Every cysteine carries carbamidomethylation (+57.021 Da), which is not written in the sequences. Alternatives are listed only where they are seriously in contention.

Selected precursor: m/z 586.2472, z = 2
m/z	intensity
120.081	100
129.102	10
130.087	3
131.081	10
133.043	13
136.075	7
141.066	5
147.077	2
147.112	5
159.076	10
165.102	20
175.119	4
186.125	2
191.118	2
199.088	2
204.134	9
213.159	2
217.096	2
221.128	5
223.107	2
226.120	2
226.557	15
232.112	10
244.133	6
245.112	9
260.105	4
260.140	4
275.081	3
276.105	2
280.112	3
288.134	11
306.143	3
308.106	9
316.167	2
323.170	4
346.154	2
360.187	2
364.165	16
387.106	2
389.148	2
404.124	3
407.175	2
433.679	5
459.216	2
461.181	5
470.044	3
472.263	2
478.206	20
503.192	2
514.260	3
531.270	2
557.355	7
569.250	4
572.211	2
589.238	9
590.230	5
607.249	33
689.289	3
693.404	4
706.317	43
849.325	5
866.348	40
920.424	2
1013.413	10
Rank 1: GTFCVENCGK, 99%
Formula: C47H74N14O17S2
Theoretical neutral mass: 1170.4798 Da
Precursor mass error: +0.1 ppm
Bonds covered: 8 of 9
Taxon: Fervidobacterium changbaicum
Fragment annotation: immonium F 120.081; y6 706.317; y7 866.348; y5 607.249; y4 478.206; y3 364.165; immonium C(cam) 133.043; b3-H2O 288.134; CV-CO internal 232.112; y8 1013.413; y1-H2O 129.102; a2 131.081; b2 159.076; y5-H2O 589.238; FC internal 308.106; y2 204.134; y7^2 433.679; y1 147.112; y4-NH3 461.181; y7-NH3 849.325; b2-H2O 141.066; CV internal 260.105; FC-CO internal 280.112; y6-NH3 689.289; NC internal 275.081; y1-NH3 130.087; b3 306.143; ENC internal 404.124; FCV internal 407.175; CVEN internal 503.192; y3-H2O 346.154; y2-H2O 186.125; CVE internal 389.148

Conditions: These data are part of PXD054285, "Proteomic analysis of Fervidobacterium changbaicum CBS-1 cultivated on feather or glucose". Sample organism: Fervidobacterium changbaicum. Bead-beating protein extraction, short SDS-PAGE migration, single band excision, cysteine alkylation, trypsin digestion; Exploris 480 data-dependent acquisition, label-free spectral counting. Sample details: strain: CBS-1; genome: CP026721. Peptides were generated by digestion with trypsin. Tandem mass spectra were obtained on Orbitrap Exploris 480.